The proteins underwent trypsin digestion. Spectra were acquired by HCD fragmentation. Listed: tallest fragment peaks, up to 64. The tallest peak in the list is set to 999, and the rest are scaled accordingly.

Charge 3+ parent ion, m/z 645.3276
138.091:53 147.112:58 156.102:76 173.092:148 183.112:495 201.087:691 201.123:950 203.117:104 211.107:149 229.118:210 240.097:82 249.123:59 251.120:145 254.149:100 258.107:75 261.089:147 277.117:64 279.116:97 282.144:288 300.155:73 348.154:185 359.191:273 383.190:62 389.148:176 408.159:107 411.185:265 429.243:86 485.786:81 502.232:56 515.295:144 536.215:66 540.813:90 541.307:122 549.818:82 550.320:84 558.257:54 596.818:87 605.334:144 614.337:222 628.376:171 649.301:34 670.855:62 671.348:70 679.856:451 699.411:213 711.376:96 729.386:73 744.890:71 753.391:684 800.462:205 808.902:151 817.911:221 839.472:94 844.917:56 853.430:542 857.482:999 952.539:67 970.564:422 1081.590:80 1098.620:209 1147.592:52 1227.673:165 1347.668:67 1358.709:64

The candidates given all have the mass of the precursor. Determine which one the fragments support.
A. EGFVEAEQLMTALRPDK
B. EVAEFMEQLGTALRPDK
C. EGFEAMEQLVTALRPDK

EVAEFMEQLGTALRPDK, labeled B.

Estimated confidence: near certain
Matched peaks: 147.112 = y1 | 173.092 = int(TA) | 201.087 = int(AE) | 201.123 = a2 | 211.107 = b2-H2O | 229.118 = b2 | 240.097 = int(EQ-H2O) | 249.123 = int(EF-CO) | 251.120 = int(FM-CO) | 258.107 = int(EQ) | 261.089 = int(ME) | 277.117 = int(EF) | 279.116 = int(FM) | 282.144 = b3-H2O | 300.155 = b3 | 348.154 = int(AEF) | 359.191 = y3 | 389.148 = int(MEQ) | 408.159 = int(EFM) | 411.185 = b4-H2O | 429.243 = y8++ | 485.786 = y9++ | 502.232 = int(MEQL) | 515.295 = y4 | 536.215 = int(FMEQ) | 540.813 = y10-H2O++ | 541.307 = y10-NH3++ | 549.818 = y10++ | 550.320 = y10++ isotope | 558.257 = b5-H2O | 605.334 = y11-H2O++ | 614.337 = y11++ | 628.376 = y5 | 670.855 = y12-H2O++ | 671.348 = y12-NH3++ | 679.856 = y12++ | 699.411 = y6 | 753.391 = y13++ | 800.462 = y7 | 808.902 = y14-H2O++ | 817.911 = y14++ | 839.472 = y8-H2O | 844.917 = y15-NH3++ | 853.430 = y15++ | 857.482 = y8 | 970.564 = y9 | 1081.590 = y10-NH3 | 1098.620 = y10 | 1227.673 = y11 | 1358.709 = y12